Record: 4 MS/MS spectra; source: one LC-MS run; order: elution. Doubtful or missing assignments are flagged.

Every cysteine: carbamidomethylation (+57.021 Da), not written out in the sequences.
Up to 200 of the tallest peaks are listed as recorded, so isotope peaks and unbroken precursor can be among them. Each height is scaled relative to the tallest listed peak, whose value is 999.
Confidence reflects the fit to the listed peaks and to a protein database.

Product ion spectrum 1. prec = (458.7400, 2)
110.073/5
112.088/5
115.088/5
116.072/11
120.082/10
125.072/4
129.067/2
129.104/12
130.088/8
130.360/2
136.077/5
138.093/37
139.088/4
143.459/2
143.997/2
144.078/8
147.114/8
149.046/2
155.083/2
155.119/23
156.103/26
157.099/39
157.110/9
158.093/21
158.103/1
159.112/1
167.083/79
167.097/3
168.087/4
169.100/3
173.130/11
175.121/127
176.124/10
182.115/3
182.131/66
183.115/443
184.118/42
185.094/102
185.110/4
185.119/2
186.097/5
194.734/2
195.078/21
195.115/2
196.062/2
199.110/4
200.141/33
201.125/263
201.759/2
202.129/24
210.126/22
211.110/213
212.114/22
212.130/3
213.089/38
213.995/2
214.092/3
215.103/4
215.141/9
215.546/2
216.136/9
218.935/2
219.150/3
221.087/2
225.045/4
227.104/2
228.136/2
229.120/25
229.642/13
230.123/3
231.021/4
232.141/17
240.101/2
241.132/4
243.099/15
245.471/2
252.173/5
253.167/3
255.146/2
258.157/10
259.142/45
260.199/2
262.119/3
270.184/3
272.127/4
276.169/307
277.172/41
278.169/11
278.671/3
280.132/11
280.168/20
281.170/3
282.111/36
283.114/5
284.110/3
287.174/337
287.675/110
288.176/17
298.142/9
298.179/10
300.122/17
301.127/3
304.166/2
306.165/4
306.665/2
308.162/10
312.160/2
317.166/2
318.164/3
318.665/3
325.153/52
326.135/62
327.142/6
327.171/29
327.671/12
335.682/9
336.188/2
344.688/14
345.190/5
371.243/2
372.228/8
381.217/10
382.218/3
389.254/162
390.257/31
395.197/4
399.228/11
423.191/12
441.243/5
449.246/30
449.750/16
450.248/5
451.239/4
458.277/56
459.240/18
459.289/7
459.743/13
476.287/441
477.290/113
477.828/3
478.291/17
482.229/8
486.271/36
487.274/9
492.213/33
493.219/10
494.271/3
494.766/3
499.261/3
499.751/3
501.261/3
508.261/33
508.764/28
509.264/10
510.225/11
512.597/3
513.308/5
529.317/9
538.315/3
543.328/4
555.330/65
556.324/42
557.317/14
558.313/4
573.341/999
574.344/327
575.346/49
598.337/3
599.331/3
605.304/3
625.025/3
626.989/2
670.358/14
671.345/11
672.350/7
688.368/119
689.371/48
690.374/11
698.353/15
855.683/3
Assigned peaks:
immonium R-17 112.088
internal-PS-28 157.099
y1-18 157.110
y1-17 158.093
internal-PS-28 iso1 158.103
internal-PS-18 167.083
internal-PS-18 iso1 168.087
y1 175.121
y1 iso1 176.124
internal-PS 185.094
internal-PS iso1 186.097
a2 201.125
a2 iso1 202.129
b2-18 211.110
b2-18 iso1 212.114
internal-DP 213.089
internal-DP iso1 214.092
internal-VD 215.103
internal-IT 215.141
b2 229.120
y4-18(2+) 229.642
b2 iso1 230.123
y2-18 258.157
y2-17 259.142
y2 276.169
y2 iso1 277.172
y5-18(2+) 278.169
y5-18(2+) iso1 278.671
internal-PSI-18 280.168
internal-PSI-18 iso1 281.170
internal-DPS-18 282.111
internal-DPS-18 iso1 283.114
y5(2+) 287.174
y5(2+) iso1 287.675
y5(2+) iso2 288.176
internal-PSI 298.179
internal-DPS 300.122
internal-DPS iso1 301.127
internal-VDP 312.160
b3-18 326.135
b3-18 iso1 327.142
y6-18(2+) 335.682
y6(2+) 344.688
y6(2+) iso1 345.190
y3-18 371.243
y3-17 372.228
y3 389.254
y3 iso1 390.257
internal-PSIT 399.228
b4-18 423.191
y4-18 458.277
y4 476.287
y4 iso1 477.290
y4 iso2 478.291
b5-18 510.225
y5-18 555.330
y5 573.341
y5 iso1 574.344
y5 iso2 575.346
y6-18 670.358
y6-17 671.345
y6-17 iso1 672.350
y6 688.368
y6 iso1 689.371
y6 iso2 690.374
Match: Q(deam)VDPSITR - 0.85
Elemental formula: C38H65N11O15 | Bond coverage: 6 of 7 | Measured neutral mass: 915.465 Da | Residues whose order the peaks leave open: Q1-V2

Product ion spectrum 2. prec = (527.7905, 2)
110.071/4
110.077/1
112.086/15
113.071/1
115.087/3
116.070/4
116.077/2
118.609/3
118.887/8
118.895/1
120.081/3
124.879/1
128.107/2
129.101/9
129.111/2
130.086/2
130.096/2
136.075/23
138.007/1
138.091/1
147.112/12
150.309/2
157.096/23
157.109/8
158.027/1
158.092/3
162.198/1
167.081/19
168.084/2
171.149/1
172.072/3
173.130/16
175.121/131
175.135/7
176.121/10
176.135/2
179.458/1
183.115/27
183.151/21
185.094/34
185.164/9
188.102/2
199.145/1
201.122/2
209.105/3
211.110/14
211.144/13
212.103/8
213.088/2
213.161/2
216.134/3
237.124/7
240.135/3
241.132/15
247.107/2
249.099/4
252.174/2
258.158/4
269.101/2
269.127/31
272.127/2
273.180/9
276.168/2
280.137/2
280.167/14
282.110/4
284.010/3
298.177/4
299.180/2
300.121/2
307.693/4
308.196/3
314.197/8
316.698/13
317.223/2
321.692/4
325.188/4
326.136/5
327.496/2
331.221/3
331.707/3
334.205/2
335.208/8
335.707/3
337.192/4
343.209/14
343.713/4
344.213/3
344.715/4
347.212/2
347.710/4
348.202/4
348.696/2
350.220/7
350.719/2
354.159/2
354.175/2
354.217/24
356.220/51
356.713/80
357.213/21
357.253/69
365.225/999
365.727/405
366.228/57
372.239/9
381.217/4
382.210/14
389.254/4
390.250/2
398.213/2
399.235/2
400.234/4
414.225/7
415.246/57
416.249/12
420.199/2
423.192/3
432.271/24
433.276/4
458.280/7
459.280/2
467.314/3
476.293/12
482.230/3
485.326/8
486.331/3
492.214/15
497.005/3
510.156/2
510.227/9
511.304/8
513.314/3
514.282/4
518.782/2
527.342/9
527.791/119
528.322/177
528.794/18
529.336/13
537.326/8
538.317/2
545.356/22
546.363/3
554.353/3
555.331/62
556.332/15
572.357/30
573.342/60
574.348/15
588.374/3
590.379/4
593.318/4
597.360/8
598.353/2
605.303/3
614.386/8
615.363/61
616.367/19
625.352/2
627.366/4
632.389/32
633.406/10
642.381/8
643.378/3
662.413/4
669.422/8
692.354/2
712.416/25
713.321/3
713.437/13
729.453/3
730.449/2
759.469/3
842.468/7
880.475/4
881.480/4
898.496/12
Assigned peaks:
immonium R-17 112.086
y1-18 157.109
y1-17 158.092
y1 175.121
a2 183.115
internal-PS 185.094
b2 211.110
internal-DP 213.088
internal-TR 258.158
y4(2+) 273.180
internal-PSI-18 280.167
internal-DPS-18 282.110
internal-PSI 298.177
internal-PSI iso1 299.180
internal-DPS 300.121
y5-18(2+) 307.693
y5-18(2+) iso1 308.196
y2-17 314.197
y5(2+) 316.698
b3 326.136
y2 331.221
y6-18(2+) 356.220
y6-17(2+) 356.713
y6-17(2+) iso1 357.213
y6(2+) 365.225
y6(2+) iso1 365.727
y6(2+) iso2 366.228
y7-17(2+) 414.225
y3-17 415.246
y3-17 iso1 416.249
b4 423.192
y3 432.271
y3 iso1 433.276
internal-SITR 458.280
internal-SITR iso1 459.280
a5 482.230
b5-18 492.214
b5 510.227
prec-18(2+) 518.782
y4-18 527.342
prec(2+) 527.791
y4 545.356
y4 iso1 546.363
internal-PSITR 555.331
internal-PSITR iso1 556.332
b6-18 605.303
y5-17 615.363
y5-17 iso1 616.367
y5 632.389
y6-17 712.416
Match: (pyro)-QVDPSITRR - 0.99
Elemental formula: C44H75N15O15 | Bond coverage: 7 of 8 | Measured neutral mass: 1053.566 Da | Residues whose order the peaks leave open: Q1-V2

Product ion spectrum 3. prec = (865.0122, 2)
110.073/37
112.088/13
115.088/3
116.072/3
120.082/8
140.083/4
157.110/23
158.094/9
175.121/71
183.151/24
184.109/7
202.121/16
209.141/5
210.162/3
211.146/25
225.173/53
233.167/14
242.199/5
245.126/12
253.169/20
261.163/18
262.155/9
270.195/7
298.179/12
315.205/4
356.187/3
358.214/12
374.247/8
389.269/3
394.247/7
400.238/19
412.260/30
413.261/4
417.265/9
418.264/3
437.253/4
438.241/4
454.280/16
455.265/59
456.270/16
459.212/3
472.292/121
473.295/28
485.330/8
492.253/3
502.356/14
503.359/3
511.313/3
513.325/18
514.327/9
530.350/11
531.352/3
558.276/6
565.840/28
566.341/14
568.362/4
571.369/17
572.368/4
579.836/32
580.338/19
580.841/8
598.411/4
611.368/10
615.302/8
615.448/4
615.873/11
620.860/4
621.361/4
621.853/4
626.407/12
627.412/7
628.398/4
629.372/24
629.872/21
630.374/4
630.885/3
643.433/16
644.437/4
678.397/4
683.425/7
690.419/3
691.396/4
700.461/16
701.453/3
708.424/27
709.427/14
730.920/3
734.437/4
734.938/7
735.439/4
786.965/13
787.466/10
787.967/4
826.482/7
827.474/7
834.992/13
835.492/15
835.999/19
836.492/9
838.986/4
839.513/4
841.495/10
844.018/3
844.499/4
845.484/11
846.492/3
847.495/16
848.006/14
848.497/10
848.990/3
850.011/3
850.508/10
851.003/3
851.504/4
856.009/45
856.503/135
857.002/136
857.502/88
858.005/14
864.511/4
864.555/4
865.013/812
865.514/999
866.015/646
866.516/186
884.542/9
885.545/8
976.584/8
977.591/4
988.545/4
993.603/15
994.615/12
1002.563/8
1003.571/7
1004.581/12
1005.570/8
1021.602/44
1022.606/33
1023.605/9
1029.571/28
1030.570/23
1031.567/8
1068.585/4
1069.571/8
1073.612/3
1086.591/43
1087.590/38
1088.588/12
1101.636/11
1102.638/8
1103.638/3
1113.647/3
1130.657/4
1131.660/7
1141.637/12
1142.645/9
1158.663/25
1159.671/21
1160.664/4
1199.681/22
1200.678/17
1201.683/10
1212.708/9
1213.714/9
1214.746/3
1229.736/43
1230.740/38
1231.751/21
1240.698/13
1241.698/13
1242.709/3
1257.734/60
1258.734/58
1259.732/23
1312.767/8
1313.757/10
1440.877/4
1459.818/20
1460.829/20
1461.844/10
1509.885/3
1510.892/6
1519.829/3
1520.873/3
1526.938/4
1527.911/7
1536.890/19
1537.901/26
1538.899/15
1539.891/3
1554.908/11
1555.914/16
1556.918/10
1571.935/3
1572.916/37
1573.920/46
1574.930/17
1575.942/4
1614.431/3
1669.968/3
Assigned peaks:
immonium H 110.073
immonium R-17 112.088
immonium F 120.082
y1-18 157.110
y1-17 158.094
y1 175.121
internal-PL-28 183.151
internal-PL 211.146
internal-IF-28 233.167
a2 242.199
y2-17 245.126
b2-17 253.169
internal-IF 261.163
y2 262.155
b2 270.195
internal-PLS 298.179
y3-17 358.214
internal-IFI 374.247
a3 389.269
b3-17 400.238
b3 417.265
b3 iso1 418.264
y4-18 454.280
y4-17 455.265
y4-17 iso1 456.270
internal-PSHH 459.212
y4 472.292
y4 iso1 473.295
a4 502.356
a4 iso1 503.359
b4-17 513.325
b4-17 iso1 514.327
b4 530.350
b4 iso1 531.352
b10(2+) 579.836
b10(2+) iso1 580.338
b10(2+) iso2 580.841
b11-17(2+) 620.860
b11-17(2+) iso1 621.361
b5-17 626.407
b5-17 iso1 627.412
b11(2+) 629.372
b11(2+) iso1 629.872
b11(2+) iso2 630.374
b5 643.433
b5 iso1 644.437
b6-17 683.425
y6-18 690.419
y6-17 691.396
b6 700.461
y6 708.424
y6 iso1 709.427
b13(2+) 734.437
y14(2+) 786.965
y14(2+) iso1 787.466
y14(2+) iso2 787.967
y7-18 827.474
y7 845.484
y7 iso1 846.492
prec-18(2+) 856.009
prec-17(2+) 856.503
prec-17(2+) iso1 857.002
prec-17(2+) iso2 857.502
prec-17(2+) iso3 858.005
prec(2+) 865.013
prec(2+) iso1 865.514
prec(2+) iso2 866.015
prec(2+) iso3 866.516
b8 884.542
b8 iso1 885.545
a9 993.603
a9 iso1 994.615
b9-17 1004.581
b9 1021.602
b9 iso1 1022.606
b9 iso2 1023.605
y9 1029.571
y9 iso1 1030.570
y9 iso2 1031.567
y10-18 1068.585
y10-17 1069.571
y10 1086.591
y10 iso1 1087.590
y10 iso2 1088.588
b10-17 1141.637
b10-17 iso1 1142.645
b10 1158.663
b10 iso1 1159.671
y11 1199.681
y11 iso1 1200.678
y11 iso2 1201.683
a11 1229.736
a11 iso1 1230.740
a11 iso2 1231.751
b11-17 1240.698
b11-17 iso1 1241.698
b11-17 iso2 1242.709
b11 1257.734
b11 iso1 1258.734
b11 iso2 1259.732
y12 1312.767
y13 1459.818
y13 iso1 1460.829
y13 iso2 1461.844
b14-18 1536.890
b14-18 iso1 1537.901
b14-18 iso2 1538.899
b14-18 iso3 1539.891
b14 1554.908
b14 iso1 1555.914
b14 iso2 1556.918
y14 1572.916
y14 iso1 1573.920
y14 iso2 1574.930
y14 iso3 1575.942
Match: RIFILGPSHHVPLSR - 0.99
Elemental formula: C80H129N25O18 | Bond coverage: 12 of 14 | Measured neutral mass: 1728.010 Da | Residues whose order the peaks leave open: P7-S8, P12-L13

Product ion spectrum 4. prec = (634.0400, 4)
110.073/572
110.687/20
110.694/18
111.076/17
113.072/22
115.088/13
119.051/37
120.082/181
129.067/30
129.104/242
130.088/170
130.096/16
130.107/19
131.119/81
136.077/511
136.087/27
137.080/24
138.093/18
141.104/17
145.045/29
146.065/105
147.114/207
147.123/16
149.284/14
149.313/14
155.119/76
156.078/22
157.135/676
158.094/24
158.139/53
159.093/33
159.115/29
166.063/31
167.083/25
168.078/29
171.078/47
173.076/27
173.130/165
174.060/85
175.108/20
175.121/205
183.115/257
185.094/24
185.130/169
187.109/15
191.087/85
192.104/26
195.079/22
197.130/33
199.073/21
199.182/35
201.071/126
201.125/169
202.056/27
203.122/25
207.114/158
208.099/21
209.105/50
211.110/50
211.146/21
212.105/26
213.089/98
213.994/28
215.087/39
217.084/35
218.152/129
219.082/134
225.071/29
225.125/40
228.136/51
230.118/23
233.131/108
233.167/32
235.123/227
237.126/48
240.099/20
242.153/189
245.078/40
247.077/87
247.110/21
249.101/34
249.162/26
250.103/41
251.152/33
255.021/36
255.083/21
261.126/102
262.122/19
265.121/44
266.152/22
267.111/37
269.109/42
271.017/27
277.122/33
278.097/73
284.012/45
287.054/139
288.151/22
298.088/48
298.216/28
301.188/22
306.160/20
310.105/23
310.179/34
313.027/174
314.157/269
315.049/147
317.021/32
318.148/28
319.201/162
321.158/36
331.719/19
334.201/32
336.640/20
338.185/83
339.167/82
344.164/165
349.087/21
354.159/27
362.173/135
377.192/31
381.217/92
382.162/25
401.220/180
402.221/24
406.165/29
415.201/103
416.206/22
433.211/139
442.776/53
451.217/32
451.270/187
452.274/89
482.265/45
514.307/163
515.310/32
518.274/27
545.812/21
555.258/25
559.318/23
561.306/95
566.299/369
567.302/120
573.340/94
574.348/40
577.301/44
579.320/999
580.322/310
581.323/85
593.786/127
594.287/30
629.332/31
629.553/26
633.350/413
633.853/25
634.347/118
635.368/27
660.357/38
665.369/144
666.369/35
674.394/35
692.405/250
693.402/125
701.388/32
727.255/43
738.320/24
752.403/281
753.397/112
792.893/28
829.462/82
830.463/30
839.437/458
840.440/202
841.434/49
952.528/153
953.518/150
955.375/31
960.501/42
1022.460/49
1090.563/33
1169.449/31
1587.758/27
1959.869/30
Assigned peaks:
immonium H 110.073
immonium H iso1 111.076
y1-18 129.104
y1-17 130.088
y1-18 iso1 130.107
immonium Y 136.077
immonium Y iso1 137.080
a1 146.065
y1 147.114
b1 174.060
y2-17 201.125
y2 218.152
y3-18 301.188
y3 319.201
internal-HSI 338.185
internal-PYT-18 344.164
internal-PYT 362.173
internal-PYTA 433.211
y4 482.265
y5-18 561.306
y5 579.320
y5 iso1 580.322
y5 iso2 581.323
y6-18 674.394
y6 692.405
y6 iso1 693.402
y7 829.462
y7 iso1 830.463
Match: (ac)-MSLQTDEDEHSIEM(ox)HLPYTAK - 0.50; alternatively (ac)-M(ox)SLQTDEDEHSIEMHLPYTAK - 0.40
Measured neutral mass: 2532.131 Da

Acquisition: The analysed material came from Homo sapiens. The proteins underwent trypsin digestion. Fragmented using HCD.